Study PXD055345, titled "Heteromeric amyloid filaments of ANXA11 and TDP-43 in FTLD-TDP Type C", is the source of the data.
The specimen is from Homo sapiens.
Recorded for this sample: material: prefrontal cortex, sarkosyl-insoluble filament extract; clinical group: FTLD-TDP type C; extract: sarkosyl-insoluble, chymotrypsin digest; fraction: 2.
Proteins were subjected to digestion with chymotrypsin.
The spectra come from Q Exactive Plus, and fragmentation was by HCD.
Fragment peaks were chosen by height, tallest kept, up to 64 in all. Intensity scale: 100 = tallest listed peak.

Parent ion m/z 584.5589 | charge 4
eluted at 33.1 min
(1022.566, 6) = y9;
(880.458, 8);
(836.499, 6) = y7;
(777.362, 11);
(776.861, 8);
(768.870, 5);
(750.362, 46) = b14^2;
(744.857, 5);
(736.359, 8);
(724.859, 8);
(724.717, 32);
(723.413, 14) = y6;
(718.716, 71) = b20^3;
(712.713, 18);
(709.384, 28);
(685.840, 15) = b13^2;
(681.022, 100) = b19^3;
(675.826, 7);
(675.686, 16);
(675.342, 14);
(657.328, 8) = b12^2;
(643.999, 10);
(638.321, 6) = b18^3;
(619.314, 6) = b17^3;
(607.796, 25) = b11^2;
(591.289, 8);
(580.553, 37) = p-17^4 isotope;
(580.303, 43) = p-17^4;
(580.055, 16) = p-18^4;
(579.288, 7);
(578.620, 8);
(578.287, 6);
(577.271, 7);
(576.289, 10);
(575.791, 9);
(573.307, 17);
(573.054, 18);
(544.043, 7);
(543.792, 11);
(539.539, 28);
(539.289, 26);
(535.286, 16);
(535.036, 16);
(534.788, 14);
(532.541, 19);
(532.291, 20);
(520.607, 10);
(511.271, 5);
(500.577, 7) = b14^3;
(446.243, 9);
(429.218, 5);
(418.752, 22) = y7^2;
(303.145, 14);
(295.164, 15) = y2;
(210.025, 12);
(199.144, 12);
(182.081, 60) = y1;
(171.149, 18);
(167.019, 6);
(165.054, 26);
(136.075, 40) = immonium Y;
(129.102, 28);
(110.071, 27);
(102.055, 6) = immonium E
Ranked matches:
1. RQEKGGSRGEEVGELSRGKLY, 90%
PTMs: none
Precursor error: +1.1 ppm
Backbone bonds with an ion: 9 of 20